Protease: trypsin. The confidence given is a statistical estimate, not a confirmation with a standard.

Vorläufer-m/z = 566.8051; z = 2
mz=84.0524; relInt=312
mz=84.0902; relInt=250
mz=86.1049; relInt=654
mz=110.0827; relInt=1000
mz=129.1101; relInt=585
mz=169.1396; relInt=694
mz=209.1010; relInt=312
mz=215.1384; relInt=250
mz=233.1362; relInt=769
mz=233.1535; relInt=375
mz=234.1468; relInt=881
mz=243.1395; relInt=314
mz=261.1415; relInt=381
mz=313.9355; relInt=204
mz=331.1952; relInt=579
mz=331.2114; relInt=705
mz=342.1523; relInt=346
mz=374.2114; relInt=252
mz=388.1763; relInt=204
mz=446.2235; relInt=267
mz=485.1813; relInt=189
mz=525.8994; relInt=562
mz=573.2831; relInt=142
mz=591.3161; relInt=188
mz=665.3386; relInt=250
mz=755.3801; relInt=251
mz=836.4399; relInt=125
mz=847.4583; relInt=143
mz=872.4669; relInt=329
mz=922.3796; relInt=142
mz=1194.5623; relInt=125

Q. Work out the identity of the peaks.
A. 234.1468 -> y2, 331.1952 -> y3, 446.2235 -> y4, 872.4669 -> y8, 374.2114 -> b3, 233.1362 -> a2

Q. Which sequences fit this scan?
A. M[+15.9949]ILEAIDPSK (secure)

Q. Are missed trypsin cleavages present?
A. Zero missed sites.

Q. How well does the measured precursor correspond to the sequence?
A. The deviation from the calculated m/z of 566.7996 is +9.8 ppm.

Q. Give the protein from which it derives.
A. Bifunctional protein FolD (folD, A0ABD6HI99, Helicobacter pylori), residues 114 to 123.

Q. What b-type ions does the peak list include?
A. b3.